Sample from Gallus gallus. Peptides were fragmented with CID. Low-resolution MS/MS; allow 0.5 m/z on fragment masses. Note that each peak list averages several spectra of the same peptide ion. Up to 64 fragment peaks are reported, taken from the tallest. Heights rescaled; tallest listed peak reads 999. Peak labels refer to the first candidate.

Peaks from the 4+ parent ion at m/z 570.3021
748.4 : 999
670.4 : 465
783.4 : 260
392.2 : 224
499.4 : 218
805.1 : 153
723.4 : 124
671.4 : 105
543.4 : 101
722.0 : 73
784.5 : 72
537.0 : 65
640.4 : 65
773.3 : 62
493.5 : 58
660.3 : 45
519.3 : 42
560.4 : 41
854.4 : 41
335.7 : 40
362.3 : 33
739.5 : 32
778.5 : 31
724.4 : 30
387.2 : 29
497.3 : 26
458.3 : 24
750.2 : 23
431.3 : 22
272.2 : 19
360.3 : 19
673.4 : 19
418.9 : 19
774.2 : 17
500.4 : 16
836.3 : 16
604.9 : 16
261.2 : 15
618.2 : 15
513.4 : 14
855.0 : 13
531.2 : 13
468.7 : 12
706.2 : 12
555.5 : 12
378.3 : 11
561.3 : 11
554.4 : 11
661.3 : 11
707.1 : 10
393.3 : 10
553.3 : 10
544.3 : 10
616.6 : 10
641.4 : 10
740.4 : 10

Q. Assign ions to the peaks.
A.
335.7 b5++
362.3 y6++
392.2 b6++
431.3 y4+
458.3 b3+
543.4 y5-NH3+ or a4+
640.4 b12++
670.4 b5+
671.4 b5+ 13C
722.0 b13++
723.4 y6+
724.4 y6+ 13C
748.4 y14++
778.5 b14++
783.4 b6+
784.5 b6+ 13C
805.1 y15++
854.4 y16++

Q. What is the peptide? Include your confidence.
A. RDWLVIPDAAAAYIYEAVNK (99%)

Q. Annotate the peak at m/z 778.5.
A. The ion b14++ accounts for m/z 778.5: the first 14 residues (RDWLVIPDAAAAYI), charge 2+.

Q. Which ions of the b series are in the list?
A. b3, b5, b6, b12, b13 and b14.

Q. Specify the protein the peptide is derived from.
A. Apovitellenin-1 (P02659), residues 33 to 52.